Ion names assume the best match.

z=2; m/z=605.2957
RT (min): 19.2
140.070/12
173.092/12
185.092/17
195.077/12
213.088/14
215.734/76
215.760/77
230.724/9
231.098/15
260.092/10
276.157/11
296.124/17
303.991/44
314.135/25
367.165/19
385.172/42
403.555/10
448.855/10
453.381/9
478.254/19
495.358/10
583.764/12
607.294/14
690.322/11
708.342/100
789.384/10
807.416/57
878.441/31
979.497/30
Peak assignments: 276.16: y2; 478.25: y4; 607.29: y5; 708.34: y6; 807.42: y7; 878.44: y8; 979.50: y9; 231.10: b2; 213.09: b2-H2O; 314.14: b3-H2O; 385.17: b4-H2O; 173.09: internal TA
Peptide call: ETTAVTETTEK, 99%
Mods: none
Elemental formula: C49H84N12O23
Calculated monoisotopic mass: 1208.5772 Da
Explained intensity: 50%
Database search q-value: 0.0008
Source protein: Novel protein (si:ch211-51e12.7, Q5TYZ7)
Observed mass: 1208.577 Da
Order taken from the database: E1-T2, E10-K11

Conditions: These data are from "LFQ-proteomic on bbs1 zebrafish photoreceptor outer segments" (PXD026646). Sample from Danio rerio. Sample conditions: material: photoreceptor outer segments (retina); genotype: bbs1 knockout; time: adult, 5 months; extract: sucrose gradient enriched outer segments. The protease used was trypsin. Instrument used: Q Exactive HF. Fragmentation used: HCD.